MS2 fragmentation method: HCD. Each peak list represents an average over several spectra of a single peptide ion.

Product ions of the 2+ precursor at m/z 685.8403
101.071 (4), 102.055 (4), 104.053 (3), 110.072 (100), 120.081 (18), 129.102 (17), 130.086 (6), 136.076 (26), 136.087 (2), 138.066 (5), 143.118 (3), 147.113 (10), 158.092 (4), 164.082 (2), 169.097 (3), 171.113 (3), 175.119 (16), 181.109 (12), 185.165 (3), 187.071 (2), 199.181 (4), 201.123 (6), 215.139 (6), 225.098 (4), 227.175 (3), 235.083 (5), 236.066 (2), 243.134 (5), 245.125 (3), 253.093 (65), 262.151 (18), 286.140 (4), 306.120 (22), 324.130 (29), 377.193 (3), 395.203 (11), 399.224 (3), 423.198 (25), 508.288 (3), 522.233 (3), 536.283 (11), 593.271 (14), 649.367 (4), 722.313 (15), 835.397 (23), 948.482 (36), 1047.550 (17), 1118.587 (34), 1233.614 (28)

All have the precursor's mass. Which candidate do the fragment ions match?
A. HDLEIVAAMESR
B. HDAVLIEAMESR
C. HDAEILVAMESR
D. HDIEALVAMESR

B: HDAVLIEAMESR.

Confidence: very strong
Fragment annotation: y(1) = 175.119; y(2) = 262.151; y(4) = 522.233; y(5) = 593.271; y(6) = 722.313; y(7) = 835.397; y(8) = 948.482; y(9) = 1047.550; y(10) = 1118.587; y(11) = 1233.614; b(2) = 253.093; b(3) = 324.130; b(4) = 423.198; b(5) = 536.283; b(6) = 649.367; y(1)-NH3 = 158.092; y(2)-NH3 = 245.125; b(2)-H2O = 235.083; b(3)-H2O = 306.120; a(2) = 225.098; a(4) = 395.203; a(5) = 508.288; internal-AV-CO = 143.118; internal-AV = 171.113; internal-DA = 187.071; internal-LI-CO = 199.181; internal-IE-CO = 215.139; internal-LI = 227.175; internal-IE = 243.134; internal-DAV = 286.140; internal-DAVL = 399.224; E immonium = 102.055; M immonium = 104.053; H immonium = 110.072